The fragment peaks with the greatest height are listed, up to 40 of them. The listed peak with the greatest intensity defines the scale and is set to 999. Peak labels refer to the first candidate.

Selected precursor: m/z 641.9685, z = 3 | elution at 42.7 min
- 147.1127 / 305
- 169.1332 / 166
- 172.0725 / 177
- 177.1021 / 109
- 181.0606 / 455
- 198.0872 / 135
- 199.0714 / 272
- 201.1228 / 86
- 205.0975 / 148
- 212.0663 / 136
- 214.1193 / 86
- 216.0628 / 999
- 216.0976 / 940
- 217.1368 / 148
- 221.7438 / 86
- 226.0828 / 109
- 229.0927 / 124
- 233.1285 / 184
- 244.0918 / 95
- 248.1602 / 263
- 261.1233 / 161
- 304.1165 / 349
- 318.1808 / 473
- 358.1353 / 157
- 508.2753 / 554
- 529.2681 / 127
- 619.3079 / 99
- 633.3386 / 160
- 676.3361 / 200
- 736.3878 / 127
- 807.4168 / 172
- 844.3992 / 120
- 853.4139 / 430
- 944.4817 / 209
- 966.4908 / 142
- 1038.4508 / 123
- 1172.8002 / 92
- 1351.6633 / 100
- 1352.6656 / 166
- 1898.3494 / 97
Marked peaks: 147.1127 -> y1; 248.1602 -> y2; 508.2753 -> y4; 736.3878 -> y6; 807.4168 -> y7; 944.4817 -> y8; 1351.6633 -> y11; 676.3361 -> y11^2; 216.0976 -> b2; 619.3079 -> y5-18; 198.0872 -> b2-18; 199.0714 -> b2-17; 226.0828 -> int(GGE-18); 229.0927 -> int(NGG); 244.0918 -> int(GGE); 358.1353 -> int(NGGE)
Rank 1: SQNGGEPYFHAVEPYTK, near certain, 99%
Chemical formula: C87H122N22O28 | Theoretical neutral mass: 1922.8799 Da | Precursor error: +2.0 ppm | Share of listed intensity explained: 43% | Backbone bonds with an ion: 8 of 16 | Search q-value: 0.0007 | Protein match: Signal transducer and activator of transcription (STAT1, A0A3Q1ME65) | Protein positions: 688-704 | Protein's organism: Bos taurus | Residues the ladder does not order: S1-Q2, N3-E6, P7-F9, V12-E13, P14-Y15

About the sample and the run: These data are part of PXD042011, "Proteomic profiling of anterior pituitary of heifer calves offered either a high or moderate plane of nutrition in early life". The sample under study is from Bos taurus. The sample: material: anterior pituitary; time: 21 weeks of age. Protease for the digest: trypsin. Which instrument and fragmentation? Q Exactive HF and HCD.